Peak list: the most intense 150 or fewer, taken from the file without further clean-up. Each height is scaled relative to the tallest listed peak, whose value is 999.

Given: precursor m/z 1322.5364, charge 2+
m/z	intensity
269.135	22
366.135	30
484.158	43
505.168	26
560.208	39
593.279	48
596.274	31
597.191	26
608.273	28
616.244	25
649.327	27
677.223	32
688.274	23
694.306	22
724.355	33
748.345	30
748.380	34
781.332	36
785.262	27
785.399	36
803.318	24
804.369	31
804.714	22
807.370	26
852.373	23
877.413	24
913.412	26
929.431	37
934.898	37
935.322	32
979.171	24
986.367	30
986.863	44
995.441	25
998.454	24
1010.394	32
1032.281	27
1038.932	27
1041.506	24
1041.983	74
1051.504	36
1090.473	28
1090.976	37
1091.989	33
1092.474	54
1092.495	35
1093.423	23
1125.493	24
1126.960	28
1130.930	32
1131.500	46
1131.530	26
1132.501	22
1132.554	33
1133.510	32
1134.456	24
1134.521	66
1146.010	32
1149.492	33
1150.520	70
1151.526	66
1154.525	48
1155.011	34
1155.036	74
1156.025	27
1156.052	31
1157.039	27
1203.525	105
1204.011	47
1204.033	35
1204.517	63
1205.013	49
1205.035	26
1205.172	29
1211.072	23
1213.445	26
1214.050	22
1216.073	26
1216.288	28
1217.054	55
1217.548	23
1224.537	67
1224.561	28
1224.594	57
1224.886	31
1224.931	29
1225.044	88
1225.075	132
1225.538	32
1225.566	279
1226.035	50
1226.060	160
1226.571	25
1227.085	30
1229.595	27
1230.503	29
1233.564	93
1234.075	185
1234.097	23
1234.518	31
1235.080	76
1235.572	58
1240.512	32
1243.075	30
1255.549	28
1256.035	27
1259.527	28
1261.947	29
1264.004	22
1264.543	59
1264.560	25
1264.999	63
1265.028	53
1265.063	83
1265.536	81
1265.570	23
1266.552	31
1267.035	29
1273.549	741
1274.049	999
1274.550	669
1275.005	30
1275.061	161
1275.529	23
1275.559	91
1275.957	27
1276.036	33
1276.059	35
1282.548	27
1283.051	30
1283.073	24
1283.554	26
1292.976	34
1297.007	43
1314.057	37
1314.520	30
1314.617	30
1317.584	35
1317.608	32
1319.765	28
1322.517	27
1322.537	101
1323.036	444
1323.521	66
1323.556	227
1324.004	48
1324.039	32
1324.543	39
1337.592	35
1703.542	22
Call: AS(ph)PEPQRENAS(ph)PAPGTTAEEAMSR
Estimated probability: 70%
Competing matches: AS(ph)PEPQRENASPAPGTTAEEAMS(ph)R 5%; AS(ph)PEPQRENASPAPGTT(ph)AEEAMSR 5%; AS(ph)PEPQRENASPAPGT(ph)TAEEAMSR 5%
The peaks do not settle the modification site.
Protein match: Large proline-rich protein BAG6 (BAG6, P46379) | Organism: Homo sapiens | Observed mass: 2643.058 Da
Fragment annotation for the first candidate: prec-H3PO4++ iso1 1274.049, prec-H3PO4++ 1273.549, prec-H3PO4++ iso2 1274.550, prec-H3PO4++ iso3 1275.061, y22++ 1203.525, prec++ 1322.537, y22-H3PO4++ iso1 1155.036, y22-H3PO4++ 1154.525, y5 593.279, y11-H2O 1131.500, y20++ iso1 1090.976, y22++ iso1 1204.033, b7-H3PO4 748.380, y21++ 1155.011, y13 1317.608, y21-H2O++ 1146.010, y20++ 1090.473, y9 995.441, b8-H3PO4 877.413, y20-H3PO4++ 1041.506, y11-H2O iso1 1132.501

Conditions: The biological material was derived from Homo sapiens. Proteogenomic study of adenocarcinoma of the esophagogastric junction (AEG), profiling the proteome and phosphoproteome of tumor tissues and paired normal adjacent tissues from 103 untreated patients. Tumor versus normal differences and proteomic subtypes of tumors were examined. Digestion protease: trypsin. Instrument = autoflex.